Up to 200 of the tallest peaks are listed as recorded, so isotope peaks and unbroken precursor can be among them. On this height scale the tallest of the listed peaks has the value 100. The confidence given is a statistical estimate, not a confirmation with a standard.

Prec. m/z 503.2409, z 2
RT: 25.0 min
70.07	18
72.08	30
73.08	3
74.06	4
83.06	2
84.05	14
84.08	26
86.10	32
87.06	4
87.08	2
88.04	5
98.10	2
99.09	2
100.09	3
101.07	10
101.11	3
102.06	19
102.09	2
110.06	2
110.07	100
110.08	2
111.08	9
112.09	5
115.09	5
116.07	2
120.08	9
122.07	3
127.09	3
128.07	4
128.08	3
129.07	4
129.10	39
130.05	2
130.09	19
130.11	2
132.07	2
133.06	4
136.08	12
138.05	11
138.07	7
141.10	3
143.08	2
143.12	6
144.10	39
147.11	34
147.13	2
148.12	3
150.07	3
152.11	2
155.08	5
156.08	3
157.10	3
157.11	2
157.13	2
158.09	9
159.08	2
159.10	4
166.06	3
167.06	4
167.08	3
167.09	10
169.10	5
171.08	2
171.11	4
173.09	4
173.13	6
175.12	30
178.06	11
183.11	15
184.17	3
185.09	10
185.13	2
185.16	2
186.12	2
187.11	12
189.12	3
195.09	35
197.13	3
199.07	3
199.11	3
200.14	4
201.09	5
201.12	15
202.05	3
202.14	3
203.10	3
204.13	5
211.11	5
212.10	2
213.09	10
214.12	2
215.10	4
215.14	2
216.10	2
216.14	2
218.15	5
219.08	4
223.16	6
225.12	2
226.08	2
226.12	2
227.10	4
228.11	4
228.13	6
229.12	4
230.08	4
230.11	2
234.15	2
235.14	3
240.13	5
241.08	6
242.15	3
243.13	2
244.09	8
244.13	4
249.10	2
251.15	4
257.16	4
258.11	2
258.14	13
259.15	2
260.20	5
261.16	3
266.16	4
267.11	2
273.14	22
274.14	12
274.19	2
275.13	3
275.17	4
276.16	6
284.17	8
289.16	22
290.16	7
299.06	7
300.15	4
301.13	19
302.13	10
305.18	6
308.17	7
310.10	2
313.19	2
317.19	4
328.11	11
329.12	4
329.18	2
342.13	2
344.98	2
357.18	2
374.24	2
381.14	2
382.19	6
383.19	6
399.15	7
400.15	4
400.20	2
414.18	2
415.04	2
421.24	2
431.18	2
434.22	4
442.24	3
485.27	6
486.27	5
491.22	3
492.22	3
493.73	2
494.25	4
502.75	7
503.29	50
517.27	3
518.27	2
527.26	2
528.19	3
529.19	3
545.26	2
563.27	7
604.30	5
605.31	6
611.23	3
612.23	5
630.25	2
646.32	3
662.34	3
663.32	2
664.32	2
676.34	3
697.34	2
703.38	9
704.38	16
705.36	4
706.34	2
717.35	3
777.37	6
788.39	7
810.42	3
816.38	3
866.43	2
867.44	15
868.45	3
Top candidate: EVDVEESAK - near certain
Calculated mass: 1004.4662 Da
Explained intensity: 21%
Protein match: Isoform d of RNA polymerase-associated protein CTR9 (ctr-9, Q03560-4)
Location: 71-79
Protein's organism: Caenorhabditis elegans
Observed mass: 1004.467 Da
Assignments:
72.08,V immonium
73.08,V immonium M+1
84.05,E-H2O immonium
84.08,K-NH3 immonium
88.04,D immonium
101.11,K immonium
102.06,a1
129.10,y1-H2O
130.09,y1-NH3
130.11,y1-H2O M+1
147.11,y1
148.12,y1 M+1
200.14,y2-H2O
201.12,a2
211.11,b2-H2O
218.15,y2
229.12,b2
273.14,y5-H2O++
305.18,y3
434.22,y4
545.26,y5-H2O
563.27,y5
662.34,y6
777.37,y7

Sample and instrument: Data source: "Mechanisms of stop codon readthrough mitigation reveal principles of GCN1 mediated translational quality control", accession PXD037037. Species listed for the study: Caenorhabditis elegans and Homo sapiens. The peptides come from proteins digested with trypsin. Recorded with HCD fragmentation (instrument: Q Exactive HF).